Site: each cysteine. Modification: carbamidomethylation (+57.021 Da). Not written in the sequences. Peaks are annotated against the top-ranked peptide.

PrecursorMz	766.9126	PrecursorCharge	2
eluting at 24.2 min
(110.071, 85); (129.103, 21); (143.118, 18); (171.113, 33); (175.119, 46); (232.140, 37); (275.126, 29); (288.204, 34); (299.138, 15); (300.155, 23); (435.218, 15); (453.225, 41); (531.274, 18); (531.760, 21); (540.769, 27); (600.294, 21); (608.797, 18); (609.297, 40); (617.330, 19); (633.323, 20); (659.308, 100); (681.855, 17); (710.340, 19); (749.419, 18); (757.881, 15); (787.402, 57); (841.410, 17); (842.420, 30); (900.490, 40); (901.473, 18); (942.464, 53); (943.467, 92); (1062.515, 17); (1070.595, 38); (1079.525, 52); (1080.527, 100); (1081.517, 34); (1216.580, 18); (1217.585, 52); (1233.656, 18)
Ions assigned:
* 175.119 = y1 +R
* 232.140 = y2 +G
* 659.308 = y6
* 787.402 = y7 +K
* 900.490 = y8 +I
* 1070.595 = y10 +GL
* 1233.656 = y11 +Y
* 617.330 = y11++
* 681.855 = y12++ +E
* 171.113 = b2 +AV
* 300.155 = b3 +E
* 633.323 = b6 +YGL
* 143.118 = a2
Proposed peptide: AVEYGLIKPSQDGR, very likely, 90%
Modifications: none
Chemical formula: C67H109N19O22
Mass error: +7.3 ppm
From protein: Protein unc-45 homolog A (UNC45A, A0AAA9T3T4)
Protein positions: 1077-1090
Protein's organism: Bos taurus
Stretches of unproven order: A1-V2, G5-L6, P9-D12

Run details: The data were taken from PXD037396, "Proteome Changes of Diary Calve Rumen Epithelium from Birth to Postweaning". The sample analysed here came from Bos taurus. The study follows how the rumen epithelium of dairy calves changes in protein make-up from birth to after weaning. Male Holstein calves were sampled at day 0, 30, 60 and 90 of age, five per age. Their rumen epithelium was profiled by label-free shotgun proteomics. Sample conditions: strain: Holstein; material: rumen epithelium. Proteins were cut into peptides with trypsin. Mass spectrometer Q Exactive HF, fragmentation HCD.